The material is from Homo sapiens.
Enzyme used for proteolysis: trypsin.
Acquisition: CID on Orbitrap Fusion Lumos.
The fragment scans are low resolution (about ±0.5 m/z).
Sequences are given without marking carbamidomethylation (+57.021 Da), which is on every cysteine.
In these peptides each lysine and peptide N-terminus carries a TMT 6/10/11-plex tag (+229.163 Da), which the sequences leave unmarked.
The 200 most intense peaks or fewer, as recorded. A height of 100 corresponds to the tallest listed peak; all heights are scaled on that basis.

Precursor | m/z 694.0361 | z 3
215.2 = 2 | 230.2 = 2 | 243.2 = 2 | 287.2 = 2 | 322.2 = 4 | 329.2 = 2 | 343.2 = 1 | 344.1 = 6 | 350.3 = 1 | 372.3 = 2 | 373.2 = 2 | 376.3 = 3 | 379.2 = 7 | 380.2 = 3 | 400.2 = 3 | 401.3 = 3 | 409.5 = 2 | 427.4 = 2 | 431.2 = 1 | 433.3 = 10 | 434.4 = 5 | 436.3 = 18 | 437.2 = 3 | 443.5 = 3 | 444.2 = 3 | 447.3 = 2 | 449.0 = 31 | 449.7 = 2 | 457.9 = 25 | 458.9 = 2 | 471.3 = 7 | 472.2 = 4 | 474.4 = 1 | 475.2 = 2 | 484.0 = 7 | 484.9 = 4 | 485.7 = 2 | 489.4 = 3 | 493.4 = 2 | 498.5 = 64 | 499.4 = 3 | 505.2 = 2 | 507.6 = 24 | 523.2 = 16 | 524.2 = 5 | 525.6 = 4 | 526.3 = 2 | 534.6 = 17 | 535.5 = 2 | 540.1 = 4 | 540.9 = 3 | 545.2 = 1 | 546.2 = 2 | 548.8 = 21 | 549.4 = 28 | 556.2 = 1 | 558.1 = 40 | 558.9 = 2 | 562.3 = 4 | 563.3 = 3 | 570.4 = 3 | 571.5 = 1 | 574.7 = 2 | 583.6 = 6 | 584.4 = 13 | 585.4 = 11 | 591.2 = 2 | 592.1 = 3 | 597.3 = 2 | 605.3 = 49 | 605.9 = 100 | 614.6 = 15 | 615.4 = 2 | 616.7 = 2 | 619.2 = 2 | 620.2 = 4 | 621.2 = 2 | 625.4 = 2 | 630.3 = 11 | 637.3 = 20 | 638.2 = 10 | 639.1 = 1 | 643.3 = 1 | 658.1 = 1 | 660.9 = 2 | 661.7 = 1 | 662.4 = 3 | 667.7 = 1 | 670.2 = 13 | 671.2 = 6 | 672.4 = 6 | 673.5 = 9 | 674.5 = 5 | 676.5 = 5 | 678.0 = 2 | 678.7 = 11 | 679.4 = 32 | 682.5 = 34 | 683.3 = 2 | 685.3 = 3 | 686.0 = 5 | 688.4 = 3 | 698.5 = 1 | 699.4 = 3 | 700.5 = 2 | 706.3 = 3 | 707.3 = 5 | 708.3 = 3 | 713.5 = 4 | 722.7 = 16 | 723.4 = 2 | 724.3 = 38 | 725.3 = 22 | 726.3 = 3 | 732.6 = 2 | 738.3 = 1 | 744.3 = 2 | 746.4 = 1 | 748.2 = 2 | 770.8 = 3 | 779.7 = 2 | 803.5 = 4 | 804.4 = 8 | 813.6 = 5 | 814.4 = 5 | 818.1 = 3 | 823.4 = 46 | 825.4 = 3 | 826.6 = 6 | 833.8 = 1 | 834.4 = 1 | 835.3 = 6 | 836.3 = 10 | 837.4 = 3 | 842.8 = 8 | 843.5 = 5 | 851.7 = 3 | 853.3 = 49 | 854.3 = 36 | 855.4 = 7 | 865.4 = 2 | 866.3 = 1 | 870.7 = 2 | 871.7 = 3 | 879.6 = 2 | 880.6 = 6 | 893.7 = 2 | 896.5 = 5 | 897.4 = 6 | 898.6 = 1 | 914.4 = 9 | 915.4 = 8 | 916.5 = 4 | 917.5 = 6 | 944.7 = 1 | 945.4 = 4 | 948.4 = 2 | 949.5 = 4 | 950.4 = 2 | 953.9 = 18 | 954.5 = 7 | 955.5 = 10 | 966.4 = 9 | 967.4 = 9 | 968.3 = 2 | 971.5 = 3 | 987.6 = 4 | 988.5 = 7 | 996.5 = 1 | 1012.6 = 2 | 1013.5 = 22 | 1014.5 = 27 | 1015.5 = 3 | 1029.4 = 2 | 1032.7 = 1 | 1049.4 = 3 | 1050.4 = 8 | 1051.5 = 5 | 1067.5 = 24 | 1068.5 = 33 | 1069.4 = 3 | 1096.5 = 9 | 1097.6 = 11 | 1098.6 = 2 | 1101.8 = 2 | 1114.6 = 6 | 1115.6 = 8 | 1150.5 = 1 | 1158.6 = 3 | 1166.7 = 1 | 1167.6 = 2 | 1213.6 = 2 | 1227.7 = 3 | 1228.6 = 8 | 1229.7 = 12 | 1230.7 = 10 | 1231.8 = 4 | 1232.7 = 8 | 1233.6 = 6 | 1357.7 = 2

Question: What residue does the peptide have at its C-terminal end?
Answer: Arginine [R].

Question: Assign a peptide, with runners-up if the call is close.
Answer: VGLAENTVTIESNSGGFR - near certain, 99%

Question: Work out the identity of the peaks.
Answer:
  322.2 y2
  379.2 y3
  436.3 y4
  437.2 y4 M+1
  457.9 b7^2
  471.3 a3
  523.2 y5
  524.2 y5 M+1
  534.6 y10^2
  548.8 b9-H2O^2
  558.1 b9^2
  570.4 b4
  571.5 b4 M+1
  605.3 b10-H2O^2
  614.6 b10^2
  637.3 y6
  638.2 y6 M+1
  678.7 b11^2
  682.5 y13-H2O^2
  699.4 b5
  706.3 y7-H2O
  722.7 b12^2
  724.3 y7
  725.3 y7 M+1
  835.3 y8-H2O
  836.3 y8-NH3
  837.4 y8-NH3 M+1
  853.3 y8
  896.5 b7-H2O
  897.4 b7-NH3
  898.6 b7-NH3 M+1
  914.4 b7
  953.9 b17^2
  966.4 y9
  1013.5 b8
  1050.4 y10-NH3
  1051.5 y10-NH3 M+1
  1067.5 y10
  1097.6 b9-NH3
  1098.6 b9-NH3 M+1
  1114.6 b9
  1227.7 b10

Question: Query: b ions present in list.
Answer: b4, b5, b7, b8, b9, b10, b11, b12 and b17.

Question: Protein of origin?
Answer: E3 ubiquitin-protein ligase RNF6 (RNF6, Q9Y252), residues 425 to 442.

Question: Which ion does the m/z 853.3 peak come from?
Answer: m/z 853.3 is assigned as y8, that is, the last 8 residues (ESNSGGFR), charge 1+.

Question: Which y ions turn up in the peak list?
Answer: y2, y3, y4, y5, y6, y7, y8, y9 and y10.